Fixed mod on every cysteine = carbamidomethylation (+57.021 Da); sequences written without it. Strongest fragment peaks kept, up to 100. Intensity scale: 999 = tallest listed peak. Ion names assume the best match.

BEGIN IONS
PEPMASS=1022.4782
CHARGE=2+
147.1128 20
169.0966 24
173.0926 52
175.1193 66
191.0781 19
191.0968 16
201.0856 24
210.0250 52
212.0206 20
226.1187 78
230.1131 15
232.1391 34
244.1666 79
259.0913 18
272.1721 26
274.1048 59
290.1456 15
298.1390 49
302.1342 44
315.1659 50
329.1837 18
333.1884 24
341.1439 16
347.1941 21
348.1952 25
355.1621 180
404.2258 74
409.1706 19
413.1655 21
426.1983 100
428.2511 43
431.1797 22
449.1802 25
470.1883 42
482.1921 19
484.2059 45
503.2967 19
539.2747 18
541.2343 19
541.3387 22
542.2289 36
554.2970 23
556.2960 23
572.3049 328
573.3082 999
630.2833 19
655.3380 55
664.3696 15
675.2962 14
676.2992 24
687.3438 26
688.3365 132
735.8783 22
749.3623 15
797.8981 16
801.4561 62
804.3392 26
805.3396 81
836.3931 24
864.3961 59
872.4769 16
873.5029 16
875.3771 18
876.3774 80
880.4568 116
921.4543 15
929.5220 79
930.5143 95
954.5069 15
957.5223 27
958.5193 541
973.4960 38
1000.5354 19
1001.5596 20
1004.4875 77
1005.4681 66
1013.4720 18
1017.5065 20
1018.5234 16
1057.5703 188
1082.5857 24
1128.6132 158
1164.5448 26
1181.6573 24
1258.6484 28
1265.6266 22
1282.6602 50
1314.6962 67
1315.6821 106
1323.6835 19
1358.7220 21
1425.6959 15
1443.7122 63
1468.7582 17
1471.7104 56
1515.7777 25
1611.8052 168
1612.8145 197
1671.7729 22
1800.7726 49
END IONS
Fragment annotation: 147.1128 = y1, 244.1666 = y2, 655.3380 = y7, 880.4568 = y9, 1017.5065 = y10, 1265.6266 = y12, 749.3623 = y14²⁺, 836.3931 = y16²⁺, 921.4543 = y18²⁺, 274.1048 = b3, 1671.7729 = b17, 1800.7726 = b18, 355.1621 = b4-H2O, 630.2833 = b7-H2O, 1013.4720 = precursor-H2O²⁺
Candidate sequences:
1. SDAVSSTMTFHPQPAGGEPK 75%
Neutral mass: 2042.942 Da

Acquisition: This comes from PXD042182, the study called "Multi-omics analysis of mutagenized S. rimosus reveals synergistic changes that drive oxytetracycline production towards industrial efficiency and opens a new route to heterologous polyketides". Sample: Streptomyces rimosus subsp. rimosus. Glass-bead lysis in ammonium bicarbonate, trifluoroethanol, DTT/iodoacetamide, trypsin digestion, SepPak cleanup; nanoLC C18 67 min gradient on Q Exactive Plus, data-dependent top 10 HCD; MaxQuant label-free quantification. Conditions of this sample: material: cells. Cleavage enzyme: trypsin. Fragments with a clear isotope pattern were recalculated as singly charged ions.